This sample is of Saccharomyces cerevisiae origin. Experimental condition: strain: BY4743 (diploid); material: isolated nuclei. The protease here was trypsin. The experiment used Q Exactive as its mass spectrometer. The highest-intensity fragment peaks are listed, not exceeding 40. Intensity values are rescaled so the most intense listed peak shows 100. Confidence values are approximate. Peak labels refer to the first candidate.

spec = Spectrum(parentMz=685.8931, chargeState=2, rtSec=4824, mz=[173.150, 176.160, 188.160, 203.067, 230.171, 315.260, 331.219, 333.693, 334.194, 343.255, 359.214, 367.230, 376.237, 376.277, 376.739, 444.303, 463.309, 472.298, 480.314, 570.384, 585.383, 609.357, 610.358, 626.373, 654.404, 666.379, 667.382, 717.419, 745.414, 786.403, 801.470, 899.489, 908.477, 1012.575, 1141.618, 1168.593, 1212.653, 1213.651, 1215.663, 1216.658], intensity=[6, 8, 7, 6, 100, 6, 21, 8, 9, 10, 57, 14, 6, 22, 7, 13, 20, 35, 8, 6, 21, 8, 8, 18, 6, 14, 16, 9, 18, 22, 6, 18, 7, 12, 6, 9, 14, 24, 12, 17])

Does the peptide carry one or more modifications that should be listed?
Yes. Reportable: a TMT 6/10/11-plex tag on the N-terminus, carbamidomethylation on C4 and a TMT 6/10/11-plex tag on K7.

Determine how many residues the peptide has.
7 residues long.

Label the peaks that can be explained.
230.171 [cleaved tag] | 331.219 [a1] | 359.214 [b1] | 376.277 [y1] | 444.303 [a2] | 463.309 [y2] | 472.298 [b2] | 585.383 [b3] | 626.373 [y3] | 717.419 [a4] | 745.414 [b4] | 786.403 [y4] | 899.489 [y5] | 908.477 [b5] | 1012.575 [y6]

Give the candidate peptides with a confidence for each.
[TMT6plex]-EILC[Carbamidomethyl]YSK[TMT6plex] (confidence 0.99)

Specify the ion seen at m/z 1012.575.
For m/z 1012.575, the assignment is y6: the last 6 residues (ILCYSK), charge 1+.

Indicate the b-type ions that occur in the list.
b1, b2, b3, b4 and b5.